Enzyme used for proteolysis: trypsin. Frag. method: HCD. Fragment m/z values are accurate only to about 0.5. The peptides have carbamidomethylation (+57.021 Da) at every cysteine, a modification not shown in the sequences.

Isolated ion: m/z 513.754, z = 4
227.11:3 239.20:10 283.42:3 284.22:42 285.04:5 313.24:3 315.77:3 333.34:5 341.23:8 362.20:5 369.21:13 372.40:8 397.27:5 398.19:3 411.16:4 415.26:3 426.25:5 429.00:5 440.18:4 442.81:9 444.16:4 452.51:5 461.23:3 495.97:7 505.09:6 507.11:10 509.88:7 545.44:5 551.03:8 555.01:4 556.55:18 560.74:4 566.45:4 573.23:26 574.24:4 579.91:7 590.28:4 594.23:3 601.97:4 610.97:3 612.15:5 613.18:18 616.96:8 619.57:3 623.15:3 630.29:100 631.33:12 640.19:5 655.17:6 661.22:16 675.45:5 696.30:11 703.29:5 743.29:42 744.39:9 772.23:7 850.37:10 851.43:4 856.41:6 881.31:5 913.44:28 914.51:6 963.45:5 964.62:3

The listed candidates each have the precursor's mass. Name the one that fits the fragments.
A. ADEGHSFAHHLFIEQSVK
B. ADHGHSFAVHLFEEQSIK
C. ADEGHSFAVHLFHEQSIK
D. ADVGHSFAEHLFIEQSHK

Final answer: A, ADEGHSFAHHLFIEQSVK. How many b and y ions match? 22 for A, 4 for B, 12 for C and 7 for D.

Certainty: near certain
Fragment annotation: {"573.23": "y5-17", "661.22": "y17^3", "850.37": "y7", "551.03": "y9^2", "963.45": "y8", "703.29": "y6", "590.28": "y5", "851.43": "y7 isotope", "574.24": "y5-17 isotope", "461.23": "y4", "964.62": "y8 isotope"}